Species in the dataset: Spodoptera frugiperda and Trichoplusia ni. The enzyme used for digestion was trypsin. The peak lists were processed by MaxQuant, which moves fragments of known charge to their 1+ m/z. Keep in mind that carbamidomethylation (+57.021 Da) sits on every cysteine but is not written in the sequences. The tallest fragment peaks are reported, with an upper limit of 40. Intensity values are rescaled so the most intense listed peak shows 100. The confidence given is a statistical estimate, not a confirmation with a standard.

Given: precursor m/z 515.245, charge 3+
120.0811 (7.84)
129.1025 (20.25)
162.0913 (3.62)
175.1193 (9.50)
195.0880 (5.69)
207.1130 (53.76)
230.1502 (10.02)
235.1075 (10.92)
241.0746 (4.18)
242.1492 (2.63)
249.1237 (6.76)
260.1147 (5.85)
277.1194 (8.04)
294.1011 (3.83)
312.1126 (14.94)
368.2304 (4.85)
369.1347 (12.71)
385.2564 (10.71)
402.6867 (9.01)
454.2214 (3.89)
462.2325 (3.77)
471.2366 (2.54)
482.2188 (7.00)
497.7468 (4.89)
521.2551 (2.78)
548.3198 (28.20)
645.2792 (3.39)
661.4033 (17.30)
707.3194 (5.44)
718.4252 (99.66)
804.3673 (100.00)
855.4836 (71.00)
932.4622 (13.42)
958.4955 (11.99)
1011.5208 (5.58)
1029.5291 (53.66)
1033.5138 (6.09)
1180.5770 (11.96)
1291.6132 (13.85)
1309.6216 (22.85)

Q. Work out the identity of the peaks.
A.
120.08: Imm-F
175.12: y1
207.11: a2
235.11: b2
402.69: y7++
521.26: y4
707.32: y6
804.37: y7
932.46: y8
1033.51: y9
1180.58: y10
1291.61: y11-H2O
1309.62: y11

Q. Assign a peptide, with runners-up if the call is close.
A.
* SFEFTKPGECSVR, 99%

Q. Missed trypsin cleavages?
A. Missed sites: 0.

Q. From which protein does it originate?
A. Peptide-N(4)-(N-acetyl-beta-glucosaminyl)asparagine amidase (LOC113502704, A0A7E5WHF5, Trichoplusia ni), residues 444 to 456.

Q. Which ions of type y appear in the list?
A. y1, y4, y6, y7, y8, y9, y10 and y11.

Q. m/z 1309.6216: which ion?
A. Identity of m/z 1309.6216: y11 - the last 11 residues (EFTKPGECSVR), charge 1+.